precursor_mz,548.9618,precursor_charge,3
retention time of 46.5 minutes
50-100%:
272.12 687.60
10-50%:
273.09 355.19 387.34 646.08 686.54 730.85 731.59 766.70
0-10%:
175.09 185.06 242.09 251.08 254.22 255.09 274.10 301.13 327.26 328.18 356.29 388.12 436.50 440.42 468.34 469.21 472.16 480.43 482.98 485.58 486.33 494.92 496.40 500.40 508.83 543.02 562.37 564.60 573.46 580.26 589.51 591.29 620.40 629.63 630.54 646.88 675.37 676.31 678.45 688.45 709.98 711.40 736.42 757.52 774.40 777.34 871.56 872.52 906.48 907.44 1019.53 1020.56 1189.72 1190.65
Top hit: IAGLLEDAGYVRDPR (very strong)
Mods: none
Precursor mass error: +0.3 ppm
Intensity explained: 58%
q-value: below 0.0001
Protein: tRNA-2-methylthio-N(6)-dimethylallyladenosine synthase (miaB, U1FGE4)
Protein positions: 26-40
Protein's organism: Cutibacterium granulosum
Neutral mass: 1643.864 Da
Fragment ions:
- 175.09: y1
- 272.12: y2
- 646.08: y11^2
- 730.85: y13^2
- 766.70: y14^2
- 185.06: b2
- 242.09: b3
- 355.19: b4
- 468.34: b5
- 687.60: b13^2
- 254.22: y2-H2O
- 327.26: a4
- 387.34: y3 or y10-H2O^3
- 356.29: b4 13C
- 469.21: b5 13C

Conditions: The sample comes from Cutibacterium granulosum DSM 20700. Protein digestion was performed with trypsin. Instrument used: Orbitrap Fusion Lumos. Fragmentation used: CID. MS2 resolution: low (0.5 m/z tolerance).